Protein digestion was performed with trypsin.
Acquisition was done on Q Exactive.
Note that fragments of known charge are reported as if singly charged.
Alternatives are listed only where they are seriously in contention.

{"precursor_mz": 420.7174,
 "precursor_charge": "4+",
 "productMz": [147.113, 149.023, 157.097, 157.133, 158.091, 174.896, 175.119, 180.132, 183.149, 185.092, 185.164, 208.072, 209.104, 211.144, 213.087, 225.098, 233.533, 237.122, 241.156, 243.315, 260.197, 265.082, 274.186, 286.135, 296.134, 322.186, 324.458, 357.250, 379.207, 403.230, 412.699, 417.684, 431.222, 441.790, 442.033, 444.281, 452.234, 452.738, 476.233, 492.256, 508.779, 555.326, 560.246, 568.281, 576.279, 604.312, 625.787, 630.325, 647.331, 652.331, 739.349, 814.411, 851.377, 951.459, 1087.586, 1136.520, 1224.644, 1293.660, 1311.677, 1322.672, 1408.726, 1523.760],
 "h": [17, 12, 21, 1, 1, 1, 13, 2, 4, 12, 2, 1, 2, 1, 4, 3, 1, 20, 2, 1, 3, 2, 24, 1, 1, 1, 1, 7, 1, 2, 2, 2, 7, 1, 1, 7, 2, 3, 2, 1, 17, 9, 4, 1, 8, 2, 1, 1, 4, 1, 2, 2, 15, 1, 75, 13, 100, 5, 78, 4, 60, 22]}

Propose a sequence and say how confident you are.
* GVDPSHAITGARDEVR	0.99

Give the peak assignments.
ion	m/z
y1	175.119
y2	274.186
y3	403.230
y8++	452.234
y9++	508.779
y10	1087.586
y11	1224.644
y12	1311.677
y13	1408.726
y14	1523.760
b2	157.097
y1-NH3	158.091
y11-NH3++	604.312
y12-H2O	1293.660
y12-H2O++	647.331
int(PS)	185.092
int(HA)	209.104
int(DP)	213.087
int(SH)	225.098
int(SHA)	296.134
int(HAI)	322.186

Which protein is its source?
Dihydrolipoyllysine-residue succinyltransferase component of 2-oxoglutarate dehydrogenase complex, mitochondrial (dlst-1, O45148), residues 221 to 236.

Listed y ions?
y1, y2, y3, y8, y9, y10, y11, y12, y13 and y14.